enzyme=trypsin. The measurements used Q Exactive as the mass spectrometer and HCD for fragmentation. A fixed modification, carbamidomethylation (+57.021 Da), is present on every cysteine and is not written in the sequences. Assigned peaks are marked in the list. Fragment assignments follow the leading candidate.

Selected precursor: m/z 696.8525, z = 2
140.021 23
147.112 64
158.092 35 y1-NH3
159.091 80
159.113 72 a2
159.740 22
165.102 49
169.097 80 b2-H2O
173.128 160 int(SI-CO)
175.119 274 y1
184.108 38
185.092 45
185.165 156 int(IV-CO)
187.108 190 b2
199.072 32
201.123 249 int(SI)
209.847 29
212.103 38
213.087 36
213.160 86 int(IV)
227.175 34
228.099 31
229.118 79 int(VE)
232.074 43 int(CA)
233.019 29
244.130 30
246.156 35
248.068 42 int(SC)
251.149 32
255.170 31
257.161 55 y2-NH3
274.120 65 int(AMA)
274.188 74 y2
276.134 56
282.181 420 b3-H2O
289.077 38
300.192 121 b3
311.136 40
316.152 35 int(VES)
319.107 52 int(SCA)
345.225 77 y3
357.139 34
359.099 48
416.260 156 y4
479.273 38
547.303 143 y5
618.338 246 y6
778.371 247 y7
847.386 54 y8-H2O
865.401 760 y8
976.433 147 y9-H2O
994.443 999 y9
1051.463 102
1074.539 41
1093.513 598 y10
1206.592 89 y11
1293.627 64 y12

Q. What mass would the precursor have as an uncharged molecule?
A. Applying (m/z − 1.00728) × 2 yields 1391.690 Da.

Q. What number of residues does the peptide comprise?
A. Residue count: 13.

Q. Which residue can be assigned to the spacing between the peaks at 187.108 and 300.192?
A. The two peaks differ by 113.084; this matches leucine or isoleucine (L/I), residue mass 113.084.

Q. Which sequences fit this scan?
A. VSIVESCAMAAVR (near certain)

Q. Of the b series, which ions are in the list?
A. b2 and b3.